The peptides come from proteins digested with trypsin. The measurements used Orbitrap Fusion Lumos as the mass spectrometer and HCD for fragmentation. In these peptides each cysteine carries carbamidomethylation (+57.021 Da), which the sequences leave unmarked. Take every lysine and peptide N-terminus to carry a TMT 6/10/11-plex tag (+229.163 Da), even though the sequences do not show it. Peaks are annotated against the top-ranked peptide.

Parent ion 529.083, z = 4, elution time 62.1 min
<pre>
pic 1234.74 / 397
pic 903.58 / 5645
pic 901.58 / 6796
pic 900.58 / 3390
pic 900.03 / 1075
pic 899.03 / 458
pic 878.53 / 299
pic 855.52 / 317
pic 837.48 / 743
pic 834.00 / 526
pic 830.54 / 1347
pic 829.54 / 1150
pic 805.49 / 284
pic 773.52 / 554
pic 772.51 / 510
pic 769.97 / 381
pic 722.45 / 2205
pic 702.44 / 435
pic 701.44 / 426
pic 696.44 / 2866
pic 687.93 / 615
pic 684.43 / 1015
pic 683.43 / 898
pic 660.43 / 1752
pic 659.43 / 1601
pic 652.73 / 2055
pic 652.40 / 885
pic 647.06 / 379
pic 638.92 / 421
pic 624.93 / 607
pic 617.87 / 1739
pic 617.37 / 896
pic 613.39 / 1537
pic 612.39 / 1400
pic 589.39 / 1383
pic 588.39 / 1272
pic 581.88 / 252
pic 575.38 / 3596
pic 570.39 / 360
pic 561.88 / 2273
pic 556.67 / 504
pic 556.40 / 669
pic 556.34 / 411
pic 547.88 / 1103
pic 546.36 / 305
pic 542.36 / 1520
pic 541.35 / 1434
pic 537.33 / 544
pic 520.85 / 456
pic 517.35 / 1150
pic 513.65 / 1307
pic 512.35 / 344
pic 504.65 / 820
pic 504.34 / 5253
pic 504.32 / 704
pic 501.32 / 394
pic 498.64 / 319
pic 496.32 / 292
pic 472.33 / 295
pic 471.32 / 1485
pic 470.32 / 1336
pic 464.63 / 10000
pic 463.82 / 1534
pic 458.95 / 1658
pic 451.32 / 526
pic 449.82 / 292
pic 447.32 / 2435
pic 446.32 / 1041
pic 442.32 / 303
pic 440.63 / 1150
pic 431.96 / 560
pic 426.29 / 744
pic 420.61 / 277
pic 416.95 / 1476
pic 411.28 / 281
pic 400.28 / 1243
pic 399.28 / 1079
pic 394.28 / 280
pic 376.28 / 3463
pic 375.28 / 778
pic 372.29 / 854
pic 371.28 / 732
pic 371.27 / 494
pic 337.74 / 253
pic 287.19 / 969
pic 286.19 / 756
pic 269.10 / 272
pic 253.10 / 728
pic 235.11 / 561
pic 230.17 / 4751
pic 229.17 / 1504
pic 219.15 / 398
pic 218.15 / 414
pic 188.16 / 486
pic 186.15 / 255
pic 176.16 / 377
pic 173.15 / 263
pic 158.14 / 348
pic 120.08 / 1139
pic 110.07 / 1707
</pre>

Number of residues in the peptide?
It contains 13 residues.

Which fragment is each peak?
y1 = 376.28, y2 = 447.32, y3 = 504.34, y4 = 575.38, y5 = 722.45, y6 = 837.48, b2²⁺ = 337.74, b3²⁺ = 394.28, b4²⁺ = 472.33, b6²⁺ = 570.39, b7²⁺ = 638.92, b7³⁺ = 426.29, b8²⁺ = 696.44, b8³⁺ = 464.63, b9²⁺ = 769.97, b9³⁺ = 513.65, b10²⁺ = 805.49, b10³⁺ = 537.33, b11²⁺ = 834.00, b11³⁺ = 556.34, b4-NH3²⁺ = 463.82, b5-NH3²⁺ = 512.35, b6-NH3²⁺ = 561.88, b8-NH3²⁺ = 687.93, imm. H = 110.07, imm. F = 120.08, tag ion = 230.17, b11³⁺+i = 556.67

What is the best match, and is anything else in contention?
SKLRPVHDFAGAK
Confidence in the match: 99%

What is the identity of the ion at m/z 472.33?
For m/z 472.33, the assignment is b4²⁺: the first 4 residues (SKLR), charge 2+.

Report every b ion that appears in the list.
b2, b3, b4, b6, b7, b8, b9, b10 and b11.